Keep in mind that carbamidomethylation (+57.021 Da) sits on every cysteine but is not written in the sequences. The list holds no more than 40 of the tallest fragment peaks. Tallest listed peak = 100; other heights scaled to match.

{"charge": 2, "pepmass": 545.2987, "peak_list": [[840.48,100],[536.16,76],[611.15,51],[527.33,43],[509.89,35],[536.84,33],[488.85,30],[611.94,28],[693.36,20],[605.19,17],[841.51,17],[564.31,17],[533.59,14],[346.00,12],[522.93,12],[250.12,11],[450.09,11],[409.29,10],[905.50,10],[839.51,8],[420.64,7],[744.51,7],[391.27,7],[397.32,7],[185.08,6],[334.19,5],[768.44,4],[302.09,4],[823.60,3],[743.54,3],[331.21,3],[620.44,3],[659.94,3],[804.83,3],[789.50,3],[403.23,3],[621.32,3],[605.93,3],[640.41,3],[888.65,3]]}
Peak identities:
y1	185.08
y4	450.09
y5	564.31
y6	693.36
y7	840.48
y7²⁺	420.64
y8²⁺	488.85
b2	250.12
b3	397.32
b5	640.41
b7	768.44
b8	905.50
precursor-H2O²⁺	536.16
y7 13C	841.51
Assignment: LK(+8)FENGAHR(+10)
Confidence: high, 99%
Other possibilities: none
Modified residues: a heavy SILAC label on K2 and a heavy SILAC label on R9
Precursor error: -1.6 ppm
Backbone bonds with an ion: 7 of 8
Neutral mass: 1088.583 Da
Order not fixed by the main ion series: G6-A7

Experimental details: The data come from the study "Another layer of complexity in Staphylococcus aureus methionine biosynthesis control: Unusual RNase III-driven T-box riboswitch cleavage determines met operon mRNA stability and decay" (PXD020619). The sample analysed here came from Staphylococcus aureus subsp. aureus str. Newman. The study examines how a T-box riboswitch and RNase III/RNase J-mediated RNA decay control the methionine biosynthesis operon metICFE-mdh in Staphylococcus aureus. For proteomics, bacteria grown in chemically defined medium without methionine were given methionine and sampled over time, both for label-free protein quantification and for protein half-life determination by a SILAC-style heavy/light arginine and lysine medium switch. Recorded for this sample: strain: Newman; material: cells; medium: chemically defined medium without methionine; treatment: methionine addition after methionine deprivation; dose: 10 mM methionine. Proteins were proteolysed with trypsin. Fragment masses are of low resolution, good to about 0.5 m/z.